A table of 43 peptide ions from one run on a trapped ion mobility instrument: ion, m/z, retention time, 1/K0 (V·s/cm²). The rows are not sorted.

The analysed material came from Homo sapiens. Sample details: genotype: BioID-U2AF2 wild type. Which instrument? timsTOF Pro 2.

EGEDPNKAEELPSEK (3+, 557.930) RT 33.7 min; 1/K0 = 0.861
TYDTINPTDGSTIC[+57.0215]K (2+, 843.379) RT 52.7 min; 1/K0 = 1.102
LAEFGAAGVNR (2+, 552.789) RT 47.3 min; 1/K0 = 0.911
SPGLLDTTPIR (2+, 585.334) RT 61.6 min; 1/K0 = 0.917
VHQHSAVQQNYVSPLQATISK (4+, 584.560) RT 51.5 min; 1/K0 = 0.914
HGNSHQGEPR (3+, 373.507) RT 69.5 min; 1/K0 = 0.750
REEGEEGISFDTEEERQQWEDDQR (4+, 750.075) RT 56.6 min; 1/K0 = 0.985
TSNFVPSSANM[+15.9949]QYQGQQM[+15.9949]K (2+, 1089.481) RT 43.3 min; 1/K0 = 1.212
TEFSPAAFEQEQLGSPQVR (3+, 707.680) RT 74.2 min; 1/K0 = 0.916
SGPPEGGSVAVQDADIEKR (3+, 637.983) RT 45.2 min; 1/K0 = 0.923
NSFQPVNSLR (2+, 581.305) RT 48.9 min; 1/K0 = 0.915
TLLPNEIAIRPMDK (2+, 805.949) RT 68.1 min; 1/K0 = 1.098
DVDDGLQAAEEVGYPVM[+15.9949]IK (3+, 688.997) RT 80.4 min; 1/K0 = 0.960
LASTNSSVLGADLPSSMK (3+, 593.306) RT 66.4 min; 1/K0 = 0.940
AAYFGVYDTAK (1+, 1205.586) RT 57.1 min; 1/K0 = 1.422
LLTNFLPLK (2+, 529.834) RT 82.1 min; 1/K0 = 0.869
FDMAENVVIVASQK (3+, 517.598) RT 73.6 min; 1/K0 = 0.816
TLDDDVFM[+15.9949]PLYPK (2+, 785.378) RT 78.0 min; 1/K0 = 1.043
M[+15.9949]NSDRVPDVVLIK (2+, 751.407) RT 58.2 min; 1/K0 = 1.078
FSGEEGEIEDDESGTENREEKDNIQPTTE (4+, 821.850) RT 52.2 min; 1/K0 = 1.013
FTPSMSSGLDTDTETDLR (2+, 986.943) RT 65.5 min; 1/K0 = 1.183
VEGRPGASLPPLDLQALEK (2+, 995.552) RT 75.3 min; 1/K0 = 1.199
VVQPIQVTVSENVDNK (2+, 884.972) RT 60.4 min; 1/K0 = 1.140
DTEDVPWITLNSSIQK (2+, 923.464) RT 83.6 min; 1/K0 = 1.134
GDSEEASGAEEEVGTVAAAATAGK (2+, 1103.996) RT 65.8 min; 1/K0 = 1.215
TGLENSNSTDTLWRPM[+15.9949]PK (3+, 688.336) RT 54.5 min; 1/K0 = 0.953
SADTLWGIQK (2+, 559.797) RT 58.4 min; 1/K0 = 0.904
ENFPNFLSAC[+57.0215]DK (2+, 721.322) RT 71.0 min; 1/K0 = 1.010
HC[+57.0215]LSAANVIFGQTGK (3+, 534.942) RT 58.7 min; 1/K0 = 0.886
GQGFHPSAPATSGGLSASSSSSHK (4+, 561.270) RT 36.2 min; 1/K0 = 0.946
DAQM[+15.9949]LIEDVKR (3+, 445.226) RT 53.2 min; 1/K0 = 0.771
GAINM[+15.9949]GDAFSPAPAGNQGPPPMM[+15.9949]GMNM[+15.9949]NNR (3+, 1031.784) RT 62.0 min; 1/K0 = 1.052
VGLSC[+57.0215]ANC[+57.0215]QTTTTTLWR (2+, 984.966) RT 63.6 min; 1/K0 = 1.162
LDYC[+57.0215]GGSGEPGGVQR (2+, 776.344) RT 40.2 min; 1/K0 = 1.021
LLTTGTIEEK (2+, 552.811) RT 45.6 min; 1/K0 = 0.917
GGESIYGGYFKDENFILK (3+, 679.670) RT 78.3 min; 1/K0 = 0.894
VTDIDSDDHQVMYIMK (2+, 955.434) RT 61.8 min; 1/K0 = 1.180
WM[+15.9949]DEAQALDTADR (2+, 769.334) RT 53.6 min; 1/K0 = 1.025
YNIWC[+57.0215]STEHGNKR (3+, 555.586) RT 34.4 min; 1/K0 = 0.858
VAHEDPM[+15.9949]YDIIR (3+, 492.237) RT 47.0 min; 1/K0 = 0.792
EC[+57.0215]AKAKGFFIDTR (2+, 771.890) RT 76.4 min; 1/K0 = 1.054
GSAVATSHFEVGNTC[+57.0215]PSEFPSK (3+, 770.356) RT 56.9 min; 1/K0 = 0.946
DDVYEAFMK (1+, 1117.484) RT 67.1 min; 1/K0 = 1.419